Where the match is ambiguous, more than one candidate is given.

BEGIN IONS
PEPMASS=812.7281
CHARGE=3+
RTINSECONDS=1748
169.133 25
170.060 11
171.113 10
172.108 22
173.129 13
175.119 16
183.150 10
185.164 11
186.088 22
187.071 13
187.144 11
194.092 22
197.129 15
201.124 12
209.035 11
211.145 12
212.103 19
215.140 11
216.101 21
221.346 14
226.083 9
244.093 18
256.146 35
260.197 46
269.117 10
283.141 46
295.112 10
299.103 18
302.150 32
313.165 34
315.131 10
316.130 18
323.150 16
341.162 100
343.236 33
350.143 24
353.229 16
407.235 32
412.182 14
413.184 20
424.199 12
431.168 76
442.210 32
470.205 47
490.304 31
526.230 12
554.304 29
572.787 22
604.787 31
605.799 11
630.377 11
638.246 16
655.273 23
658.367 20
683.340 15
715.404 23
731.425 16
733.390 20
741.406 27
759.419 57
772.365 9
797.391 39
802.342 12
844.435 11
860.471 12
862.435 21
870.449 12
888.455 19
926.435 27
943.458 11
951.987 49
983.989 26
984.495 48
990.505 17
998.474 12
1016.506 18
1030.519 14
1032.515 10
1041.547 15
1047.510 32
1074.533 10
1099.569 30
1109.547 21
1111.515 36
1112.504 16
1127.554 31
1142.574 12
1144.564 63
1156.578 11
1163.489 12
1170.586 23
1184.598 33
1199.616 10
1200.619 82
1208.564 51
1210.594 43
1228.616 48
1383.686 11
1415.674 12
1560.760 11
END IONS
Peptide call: GPWEPVRTGFTPGQENEFM[Oxidation]IK
Estimated confidence: confident, 99%
Alternatives: nothing close
Calculated mass: 2435.1580 Da; Mass error: +1.8 ppm; Intensity explained: 56%; Cleavages seen: 11 of 20; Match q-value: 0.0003; Neutral mass: 2435.162 Da; Stretches of unproven order: G1-W3, P5-F10, G13-Q14, I20-K21
Peaks accounted for: 260.197 [y2], 407.235 [y3], 554.304 [y4], 683.340 [y5], 797.391 [y6], 926.435 [y7], 1111.515 [y9], 1208.564 [y10], 604.787 [y10^2+], 983.989 [y17^2+], 341.162 [b3], 470.205 [b4], 1127.554 [b10], 1228.616 [b11], 343.236 [y3-64], 490.304 [y4-64], 733.390 [y6-64], 862.435 [y7-64], 1047.510 [y9-64], 1144.564 [y10-64], 572.787 [y10-64^2+], 951.987 [y17-64^2+], 323.150 [b3-18], 1109.547 [b10-18], 1210.594 [b11-18], 605.799 [b11-18^2+], 313.165 [a3], 442.210 [a4], 1099.569 [a10], 1200.619 [a11], 283.141 [int(PGQ)], 315.131 [int(GQE)], 353.229 [int(PVR)], 412.182 [int(PGQE)], 413.184 [int(PWE)], 526.230 [int(PGQEN)], 655.273 [int(PGQENE)], 658.367 [int(PVRTGF)], 984.495 [y17^2+ isotope]

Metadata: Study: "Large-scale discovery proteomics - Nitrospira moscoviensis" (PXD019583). Origin (species): Nitrospira moscoviensis. Sample details: strain: M-1; genome: NZ_CP011801.1; material: cells; medium: NOB mineral salts medium with nitrite; setting: membrane bioreactor, steady state; extract: membrane protein fraction (DDM solubilised). The digestion used trypsin. Instrument | Q Exactive.